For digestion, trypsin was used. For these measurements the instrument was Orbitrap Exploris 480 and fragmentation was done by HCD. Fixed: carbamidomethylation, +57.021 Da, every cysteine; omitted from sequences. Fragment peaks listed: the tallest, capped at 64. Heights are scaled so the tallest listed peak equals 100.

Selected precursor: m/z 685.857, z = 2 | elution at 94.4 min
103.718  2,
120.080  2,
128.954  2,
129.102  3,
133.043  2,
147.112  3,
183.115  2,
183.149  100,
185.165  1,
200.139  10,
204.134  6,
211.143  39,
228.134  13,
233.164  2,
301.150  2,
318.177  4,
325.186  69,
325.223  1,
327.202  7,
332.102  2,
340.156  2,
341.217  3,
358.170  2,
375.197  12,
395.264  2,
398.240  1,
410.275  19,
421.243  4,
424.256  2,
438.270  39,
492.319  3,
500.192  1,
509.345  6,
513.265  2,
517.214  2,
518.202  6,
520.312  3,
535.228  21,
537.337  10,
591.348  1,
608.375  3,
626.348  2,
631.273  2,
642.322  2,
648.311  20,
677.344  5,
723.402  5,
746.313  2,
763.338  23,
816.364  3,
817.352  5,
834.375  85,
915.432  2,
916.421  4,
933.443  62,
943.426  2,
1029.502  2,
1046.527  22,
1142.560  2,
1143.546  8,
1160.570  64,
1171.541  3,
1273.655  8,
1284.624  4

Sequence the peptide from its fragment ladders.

Precursor m/z 685.857 at 2+ works out to 1369.699 Da neutral mass.

From the C-terminus, the y series, with water plus one proton (19.018) as its origin:
y1 147.112: +128.094 = K
y2 204.134: +57.022 = G
y3 318.177: +114.043 = N
y4 375.197: +57.020 = G
y5 535.228: +160.031 = C(+57.02)
y6 648.311: +113.083 = L/I
y7 763.338: +115.027 = D
y8 834.375: +71.037 = A
y9 933.443: +99.068 = V
y10 1046.527: +113.084 = L/I
y11 1160.570: +114.043 = N
y12 1273.655: +113.085 = L/I
MH+ - last y ion: 97.05 = P

The b ions, taken from the N-terminus, build up from a proton (1.007):
b2 211.143: +210.136 = a gap, perhaps L/I + P
b3 325.186: +114.043 = N
b4 438.270: +113.084 = L/I
b5 537.337: +99.067 = V
b6 608.375: +71.038 = A
b7 723.402: +115.027 = D

The peptide that matches is PINLVADICGNGK, with a calculated mass of 1369.702 Da. The mass differences alone cannot distinguish L from I.

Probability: 0.99
What each peak is:
- 183.149: a2
- 834.375: y8
- 325.186: b3
- 1160.570: y11
- 933.443: y9
- 438.270: b4
- 211.143: b2
- 763.338: y7
- 1046.527: y10
- 535.228: y5
- 648.311: y6
- 410.275: a4
- 228.134: int(IN)
- 375.197: y4
- 537.337: b5
- 200.139: int(IN-CO)
- 1273.655: y12
- 1143.546: y11-NH3
- 327.202: int(NLV)
- 518.202: y5-NH3
- 204.134: y2
- 509.345: a5
- 817.352: y8-NH3
- 677.344: parent-NH3++
- 723.402: b7
- 318.177: y3
- 916.421: y9-NH3
- 421.243: b4-NH3
- 129.102: y1-H2O
- 341.217: int(INL)
- 608.375: b6
- 816.364: y8-H2O
- 520.312: b5-NH3
- 147.112: y1
- 915.432: y9-H2O
- 1142.560: y11-H2O
- 746.313: y7-NH3
- 332.102: int(CGN)
- 133.043: imm(C(cam))
- 358.170: y4-NH3
- 1029.502: y10-NH3
- 301.150: y3-NH3
- 591.348: b6-NH3
- 398.240: int(NLVA)